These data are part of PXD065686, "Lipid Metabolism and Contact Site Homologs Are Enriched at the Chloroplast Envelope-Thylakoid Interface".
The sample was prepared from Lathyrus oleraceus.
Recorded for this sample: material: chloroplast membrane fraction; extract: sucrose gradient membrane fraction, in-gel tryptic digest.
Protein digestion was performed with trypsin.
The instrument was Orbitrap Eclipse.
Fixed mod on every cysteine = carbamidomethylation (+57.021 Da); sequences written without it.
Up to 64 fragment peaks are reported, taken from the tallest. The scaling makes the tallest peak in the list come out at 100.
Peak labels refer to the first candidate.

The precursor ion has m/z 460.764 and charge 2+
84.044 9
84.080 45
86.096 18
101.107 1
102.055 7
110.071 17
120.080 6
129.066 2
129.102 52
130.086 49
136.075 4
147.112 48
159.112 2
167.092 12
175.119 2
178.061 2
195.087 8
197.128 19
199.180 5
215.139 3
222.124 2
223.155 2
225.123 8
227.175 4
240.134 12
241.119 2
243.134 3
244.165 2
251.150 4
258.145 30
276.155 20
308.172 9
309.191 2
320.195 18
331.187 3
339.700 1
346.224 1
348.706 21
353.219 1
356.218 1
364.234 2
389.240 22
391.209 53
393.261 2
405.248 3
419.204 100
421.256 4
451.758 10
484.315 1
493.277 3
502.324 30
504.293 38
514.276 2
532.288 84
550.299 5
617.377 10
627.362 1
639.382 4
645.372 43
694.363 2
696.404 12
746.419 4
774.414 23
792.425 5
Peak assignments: y_1 147.112, y_2 276.155, y_3 389.240, y_4 502.324, y_5 639.382, y_5^2 320.195, y_6 696.404, y_6^2 348.706, y_7^2 405.248, b_2 225.123, b_4 419.204, b_5 532.288, b_6 645.372, b_7 774.414, y_1-H2O 129.102, y_1-NH3 130.086, y_2-H2O 258.145, y_4-H2O 484.315, y_6-H2O^2 339.700, b_5-H2O 514.276, b_6-H2O 627.362, a_1 84.044, a_2 197.128, a_4 391.209, a_5 504.293, a_6 617.377, a_7 746.419, precursor-H2O^2 451.758, int GH-CO 167.092, int GH 195.087, int LL-CO 199.180, int LE-CO 215.139, int HL-CO 223.155, int LL 227.175, int LE 243.134, int HL 251.150, int LGH 308.172, int LLE 356.218, int HLL 364.234, int LGHL 421.256, int HLLE 493.277, immonium K-NH3 84.080, immonium L/I 86.096, immonium K 101.107, immonium E 102.055, immonium H 110.071
Proposed peptide: [Gln->pyro-Glu]-QLGHLLEK, probability 0.99
Molecular formula: C42H69N11O12
Intensity explained: 94%
From protein: Phosphate transporter (KIW84_043429, A0A9D5AUP7)
Protein positions: 405-412
Taxon: Pisum sativum